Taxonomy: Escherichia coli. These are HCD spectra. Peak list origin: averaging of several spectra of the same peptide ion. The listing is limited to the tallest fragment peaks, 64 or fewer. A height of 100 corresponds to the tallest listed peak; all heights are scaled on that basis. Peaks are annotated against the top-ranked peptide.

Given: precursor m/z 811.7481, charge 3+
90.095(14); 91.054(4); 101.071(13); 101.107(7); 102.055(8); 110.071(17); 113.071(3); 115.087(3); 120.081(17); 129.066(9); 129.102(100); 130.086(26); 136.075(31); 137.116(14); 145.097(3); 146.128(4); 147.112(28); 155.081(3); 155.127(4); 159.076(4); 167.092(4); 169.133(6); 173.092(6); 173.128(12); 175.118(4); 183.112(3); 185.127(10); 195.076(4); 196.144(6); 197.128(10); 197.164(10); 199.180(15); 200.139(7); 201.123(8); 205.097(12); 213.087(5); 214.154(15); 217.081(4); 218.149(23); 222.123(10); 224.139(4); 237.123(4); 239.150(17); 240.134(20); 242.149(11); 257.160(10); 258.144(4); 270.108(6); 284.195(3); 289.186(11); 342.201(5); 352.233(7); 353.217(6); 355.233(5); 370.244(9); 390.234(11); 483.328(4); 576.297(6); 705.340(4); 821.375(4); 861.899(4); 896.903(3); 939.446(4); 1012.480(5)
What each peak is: 129.102 [y1-H2O], 136.075 [Imm-Y], 147.112 [y1], 130.086 [y1-NH3], 218.149 [y2], 240.134 [b2-NH3], 120.081 [b2-H2O++], 239.150 [b2-H2O], 101.071 [Imm-Q], 390.234 [y4], 289.186 [y3], 257.160 [b2], 370.244 [b3], 102.055 [Imm-E], 201.123 [y2-NH3], 352.233 [b3-H2O], 101.107 [a1], 200.139 [y2-H2O], 353.217 [b3-NH3], 576.297 [y6], 355.233 [int(QIL)], 342.201 [int(LLD)], 483.328 [b4], 861.899 [y15++], 705.340 [y7], 145.097 [y3++]
Match: KQILLDTYYGRDYVEGETAAK (99%)
Mods: none
Calculated mass: 2432.2224 Da
Species: Escherichia coli
Residues whose order the peaks leave open: K1-Q2, L5-D6, T7-V14, G16-E17